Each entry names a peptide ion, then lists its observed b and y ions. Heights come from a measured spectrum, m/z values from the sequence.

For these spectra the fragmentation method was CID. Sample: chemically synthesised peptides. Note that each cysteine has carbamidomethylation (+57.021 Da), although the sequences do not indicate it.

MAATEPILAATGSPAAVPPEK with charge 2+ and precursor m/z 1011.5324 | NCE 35
373.21 [4.0] <y3>, 470.26 [84.0] <y4>, 504.21 [3.0] <b5>, 527.28 [1.0] <y11(2+)>,
569.33 [4.0] <y5>, 640.37 [3.0] <y6>, 714.35 [3.0] <b7>, 759.93 [3.0] <y16(2+)>,
808.46 [25.0] <y8>, 824.45 [2.0] <y17(2+)>, 827.43 [8.0] <b8>, 895.49 [16.0] <y9>,
898.47 [8.0] <b9>, 910.49 [1.0] <y19(2+)>, 952.51 [33.0] <y10>, 969.51 [7.0] <b10>,
1053.56 [23.0] <y11>, 1070.56 [11.0] <b11>, 1124.59 [25.0] <y12>, 1127.58 [3.0] <b12>,
1195.63 [17.0] <y13>, 1214.61 [12.0] <b13>, 1308.72 [9.0] <y14>, 1382.70 [2.0] <b15>,
1453.74 [5.0] <b16>, 1518.85 [33.0] <y16>, 1552.80 [100.0] <b17>

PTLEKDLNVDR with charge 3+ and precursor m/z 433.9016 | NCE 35
175.12 [8.0] <y1>, 199.11 [11.0] <b2>, 290.15 [7.0] <y2>, 312.19 [1.0] <b3>,
342.68 [4.0] <b6(2+)>, 389.21 [15.0] <y3>, 399.22 [8.0] <b7(2+)>, 441.23 [3.0] <b4>,
494.76 [6.0] <y8(2+)>, 503.26 [13.0] <y4>, 505.78 [1.0] <b9(2+)>, 551.30 [100.0] <y9(2+)>,
563.29 [6.0] <b10(2+)>, 569.33 [3.0] <b5>, 601.82 [87.0] <y10(2+)>, 616.34 [7.0] <y5>,
684.36 [1.0] <b6>, 731.37 [9.0] <y6>, 797.44 [1.0] <b7>, 859.46 [2.0] <y7>

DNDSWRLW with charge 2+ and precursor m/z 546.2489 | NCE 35
205.10 [72.0] <y1>, 230.08 [24.0] <b2>, 318.18 [61.0] <y2>, 345.10 [28.0] <b3>,
374.20 [2.0] <y5(2+)>, 387.66 [10.0] <b6(2+)>, 432.14 [44.0] <b4>, 444.20 [23.0] <b7(2+)>,
474.28 [66.0] <y3>, 488.74 [20.0] <y7(2+)>, 618.22 [11.0] <b5>, 660.36 [71.0] <y4>,
747.39 [51.0] <y5>, 774.32 [54.0] <b6>, 862.42 [52.0] <y6>, 887.40 [100.0] <b7>

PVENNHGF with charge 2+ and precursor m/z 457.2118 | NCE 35
166.09 [9.1] <y1>, 197.13 [28.4] <b2>, 223.11 [12.5] <y2>, 326.17 [11.4] <b3>,
346.16 [35.2] <b6(2+)>, 360.17 [13.6] <y3>, 374.67 [81.8] <b7(2+)>, 408.69 [2.3] <y7(2+)>,
440.21 [37.5] <b4>, 474.21 [3.4] <y4>, 554.26 [4.5] <b5>, 588.25 [21.6] <y5>,
691.32 [20.5] <b6>, 717.30 [100.0] <y6>, 748.34 [5.7] <b7>, 816.36 [17.0] <y7>

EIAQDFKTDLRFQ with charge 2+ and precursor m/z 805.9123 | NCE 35
294.14 [4.6] <y2>, 390.21 [1.5] <y6(2+)>, 442.23 [3.1] <b4>, 450.25 [10.8] <y3>,
454.25 [3.1] <y7(2+)>, 524.75 [3.1] <b9(2+)>, 527.79 [9.2] <y8(2+)>, 557.26 [6.2] <b5>,
563.33 [100.0] <y4>, 581.29 [1.5] <b10(2+)>, 585.30 [6.2] <y9(2+)>, 649.33 [12.3] <y10(2+)>,
659.34 [27.7] <b11(2+)>, 678.36 [15.4] <y5>, 684.85 [55.4] <y11(2+)>, 704.33 [10.8] <b6>,
732.88 [100.0] <b12(2+)>, 741.39 [41.5] <y12(2+)>, 779.40 [41.5] <y6>, 832.42 [3.1] <b7>,
907.50 [24.6] <y7>, 933.47 [4.6] <b8>, 1048.49 [64.6] <b9>, 1054.57 [40.0] <y8>,
1161.58 [4.6] <b10>, 1169.59 [18.5] <y9>, 1297.65 [3.1] <y10>, 1317.68 [3.1] <b11>,
1368.69 [41.5] <y11>, 1464.75 [12.3] <b12>

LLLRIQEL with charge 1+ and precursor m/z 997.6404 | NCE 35
340.26 [2.0] <b3>, 496.36 [15.0] <b4>, 609.44 [4.0] <b5>, 658.39 [5.0] <y5>,
737.50 [12.0] <b6>, 771.47 [5.0] <y6>, 866.55 [49.0] <b7>, 884.56 [100.0] <y7>

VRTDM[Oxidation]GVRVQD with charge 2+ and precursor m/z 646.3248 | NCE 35
262.10 [16.7] <y2>, 472.25 [100.0] <b4>, 579.81 [75.0] <b10(2+)>, 596.79 [16.7] <y10(2+)>,
616.34 [16.7] <y5>, 619.29 [16.7] <b5>, 820.40 [58.3] <y7>

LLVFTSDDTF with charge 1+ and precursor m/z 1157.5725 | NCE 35
382.16 [2.0] <y3>, 473.31 [7.0] <b4>, 574.36 [11.0] <b5>, 584.22 [4.0] <y5>,
661.39 [4.0] <b6>, 685.27 [21.0] <y6>, 776.42 [20.0] <b7>, 832.34 [36.0] <y7>,
891.45 [42.0] <b8>, 931.40 [14.0] <y8>, 992.49 [100.0] <b9>